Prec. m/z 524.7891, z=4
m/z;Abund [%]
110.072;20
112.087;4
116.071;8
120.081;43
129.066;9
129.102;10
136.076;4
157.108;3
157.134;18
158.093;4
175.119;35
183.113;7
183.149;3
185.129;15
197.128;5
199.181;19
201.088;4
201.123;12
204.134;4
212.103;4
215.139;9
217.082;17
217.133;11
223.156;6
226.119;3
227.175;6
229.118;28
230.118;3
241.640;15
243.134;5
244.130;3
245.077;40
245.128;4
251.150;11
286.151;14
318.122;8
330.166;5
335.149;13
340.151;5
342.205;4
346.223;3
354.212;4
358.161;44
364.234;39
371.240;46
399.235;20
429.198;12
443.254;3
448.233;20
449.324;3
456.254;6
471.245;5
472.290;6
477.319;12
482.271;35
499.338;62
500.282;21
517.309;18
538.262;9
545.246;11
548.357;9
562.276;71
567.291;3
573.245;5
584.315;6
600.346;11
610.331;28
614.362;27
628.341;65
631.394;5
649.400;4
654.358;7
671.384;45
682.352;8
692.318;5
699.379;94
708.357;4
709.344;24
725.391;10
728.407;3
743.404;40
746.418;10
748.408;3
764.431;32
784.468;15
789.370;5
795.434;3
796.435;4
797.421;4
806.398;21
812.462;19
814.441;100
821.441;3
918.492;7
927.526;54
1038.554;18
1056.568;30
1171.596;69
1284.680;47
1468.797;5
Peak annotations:
- Imm-R-17, 112.087
- y1-18, 157.108
- internal-AL-28, 157.134
- y1-17, 158.093
- y1, 175.119
- internal-AL, 185.129
- internal-PV, 197.128
- internal-LL-28, 199.181
- internal-AE, 201.088
- internal-LD-28, 201.123
- internal-TQ-18, 212.103
- internal-LT, 215.139
- internal-DE-28, 217.082
- internal-LL, 227.175
- internal-LD, 229.118
- internal-TQ, 230.118
- b4-18^2, 241.640
- internal-EL, 243.134
- internal-DK, 244.130
- internal-DE, 245.077
- b2, 286.151
- internal-LDE-18, 340.151
- internal-LLD, 342.205
- y3-17, 354.212
- internal-LDE, 358.161
- y3, 371.240
- b3, 399.235
- internal-DELA, 429.198
- internal-LLDE, 471.245
- a4, 472.290
- b4-18, 482.271
- y4, 499.338
- b4, 500.282
- a5, 600.346
- b5-18, 610.331
- y5, 614.362
- b5, 628.341
- a6, 671.384
- b6-17, 682.352
- b6, 699.379
- y6-18, 725.391
- y6, 743.404
- a7, 784.468
- b7-17, 795.434
- y7-18, 796.435
- y7-17, 797.421
- b7, 812.462
- y7, 814.441
- y8, 927.526
- y9-18, 1038.554
- y9, 1056.568
- y10, 1171.596
- y11, 1284.680
- y13, 1468.797
Best candidate: RELTQALLDELAEDKPVR
Match probability: 99%
Mods: none
Calculated mass: 2095.1273 Da
Precursor error: -0.0 ppm
Matched intensity: 70%
Bonds covered: 15 of 17
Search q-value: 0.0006
Stretches of unproven order: R1-E2, P16-V17

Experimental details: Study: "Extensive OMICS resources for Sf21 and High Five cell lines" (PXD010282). The study covers Spodoptera frugiperda and Trichoplusia ni. Experimental condition: strain: Sf21; material: cells; extract: tryptic peptides, high pH reversed-phase prefractionated; method: MaxQuant Andromeda peak list, HCD FTMS. Enzyme used for proteolysis: trypsin. Where isotope peaks gave a fragment's charge, it was converted to its singly charged m/z.